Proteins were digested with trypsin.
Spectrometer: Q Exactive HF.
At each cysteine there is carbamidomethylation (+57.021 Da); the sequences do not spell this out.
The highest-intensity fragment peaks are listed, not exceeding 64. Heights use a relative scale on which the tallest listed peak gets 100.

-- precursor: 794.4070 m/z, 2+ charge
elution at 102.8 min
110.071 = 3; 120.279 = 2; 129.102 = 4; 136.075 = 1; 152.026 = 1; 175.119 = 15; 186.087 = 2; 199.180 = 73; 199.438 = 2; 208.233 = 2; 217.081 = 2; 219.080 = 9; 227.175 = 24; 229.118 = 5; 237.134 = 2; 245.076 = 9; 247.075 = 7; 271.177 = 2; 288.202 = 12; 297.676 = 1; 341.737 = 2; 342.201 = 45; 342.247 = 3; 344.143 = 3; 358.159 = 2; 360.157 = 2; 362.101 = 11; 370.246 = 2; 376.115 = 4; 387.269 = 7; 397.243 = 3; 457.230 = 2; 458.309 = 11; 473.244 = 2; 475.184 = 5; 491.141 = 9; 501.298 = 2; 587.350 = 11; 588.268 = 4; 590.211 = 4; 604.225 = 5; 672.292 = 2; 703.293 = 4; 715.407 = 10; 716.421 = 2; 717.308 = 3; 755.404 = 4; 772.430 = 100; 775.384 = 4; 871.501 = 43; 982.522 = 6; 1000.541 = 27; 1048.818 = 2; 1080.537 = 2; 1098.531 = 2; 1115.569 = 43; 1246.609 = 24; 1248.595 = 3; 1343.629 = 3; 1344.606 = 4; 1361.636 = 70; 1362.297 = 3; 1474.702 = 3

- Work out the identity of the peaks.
  175.119 y1 +R, 288.202 y2 +L, 387.269 y3 +V, 458.309 y4 +A, 587.350 y5 +E, 715.407 y6 +Q, 772.430 y7 +G, 871.501 y8 +V, 1000.541 y9 +E, 1115.569 y10 +D, 1246.609 y11 +M, 1361.636 y12 +D, 227.175 b2 +LI, 342.201 b3 +D, 473.244 b4 +M, 588.268 b5 +D, 717.308 b6 +E, 271.177 y2-17, 370.246 y3-17, 755.404 y7-17, 982.522 y9-18, 1098.531 y10-17, 1343.629 y12-18, 1344.606 y12-17, 199.180 a2, 186.087 GQ internal, 217.081 DE-28 internal, 219.080 DM-28 internal, 229.118 ID internal, 245.076 DE internal, 247.075 DM internal, 344.143 DEV internal, 360.157 IDM internal, 362.101 DMD internal, 376.115 MDE internal, 475.184 IDMD internal, 491.141 DMDE internal

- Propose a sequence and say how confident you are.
  1. LIDMDEVGQEAVLR (confidence 99%)

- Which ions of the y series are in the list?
  y1, y2, y3, y4, y5, y6, y7, y8, y9, y10, y11 and y12.

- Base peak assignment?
  m/z 772.430 is assigned as y7, that is, the last 7 residues (GQEAVLR), charge 1+.

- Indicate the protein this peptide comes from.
  ATP-dependent protease ATPase subunit HslU (hslU, A0ABM5LW89), residues 256 to 269.